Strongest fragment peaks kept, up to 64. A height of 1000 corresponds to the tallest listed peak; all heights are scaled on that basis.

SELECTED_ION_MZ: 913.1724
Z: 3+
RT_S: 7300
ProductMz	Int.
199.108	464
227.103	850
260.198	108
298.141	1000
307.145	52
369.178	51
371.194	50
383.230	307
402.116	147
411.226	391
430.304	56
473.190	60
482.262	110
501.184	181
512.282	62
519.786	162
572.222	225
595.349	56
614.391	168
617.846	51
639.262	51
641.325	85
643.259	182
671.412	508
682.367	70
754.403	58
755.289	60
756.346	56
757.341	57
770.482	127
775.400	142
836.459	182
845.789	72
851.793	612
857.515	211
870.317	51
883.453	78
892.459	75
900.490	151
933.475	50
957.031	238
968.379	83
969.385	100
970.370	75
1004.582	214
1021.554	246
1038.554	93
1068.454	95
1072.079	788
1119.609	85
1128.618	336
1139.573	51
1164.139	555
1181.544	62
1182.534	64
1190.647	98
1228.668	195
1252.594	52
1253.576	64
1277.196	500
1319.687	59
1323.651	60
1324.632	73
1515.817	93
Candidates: {"AIPEAITELQRPVEADFSVGPSGLIK": "secure, 99%"}
Molecular formula: C123H201N31O39
Calculated monoisotopic mass: 2736.4698 Da
Precursor error: +9.3 ppm
Explained intensity: 75%
Protein match: Vitellogenin (NEMVEDRAFT_v1g205229, A7S177)
Precursor neutral mass: 2736.495 Da
Order taken from the database: A1-I2, P12-V13, P21-S22, G23-L24, I25-K26
Assigned peaks: 199.108 = PE-CO internal, 227.103 = PE internal, 260.198 = y2, 298.141 = PEA internal, 371.194 = ELQ internal, 383.230 = a4, 411.226 = b4, 430.304 = y4, 482.262 = b5, 595.349 = b6, 614.391 = y6, 671.412 = y7, 770.482 = y8, 836.459 = y16++, 851.793 = y24+++, 857.515 = y9, 900.490 = y17++, 957.031 = y18++, 1004.582 = y10, 1021.554 = y19++, 1072.079 = y20++, 1119.609 = y11, 1128.618 = y21++, 1164.139 = y22++, 1190.647 = y12, 1228.668 = y23++, 1277.196 = y24++, 1319.687 = y13, 1515.817 = y15

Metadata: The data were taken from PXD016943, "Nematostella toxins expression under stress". Organism(s): Nematostella vectensis. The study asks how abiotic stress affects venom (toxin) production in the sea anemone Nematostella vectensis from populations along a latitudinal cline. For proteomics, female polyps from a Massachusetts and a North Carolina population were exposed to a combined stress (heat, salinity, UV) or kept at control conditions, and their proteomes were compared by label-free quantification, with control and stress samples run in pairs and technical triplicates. Sample conditions: material: whole polyps (3 females pooled); strain: North Carolina population; treatment: control (20 °C, normal conditions). Protease used: trypsin. Mass spectrometer Q Exactive, fragmentation HCD.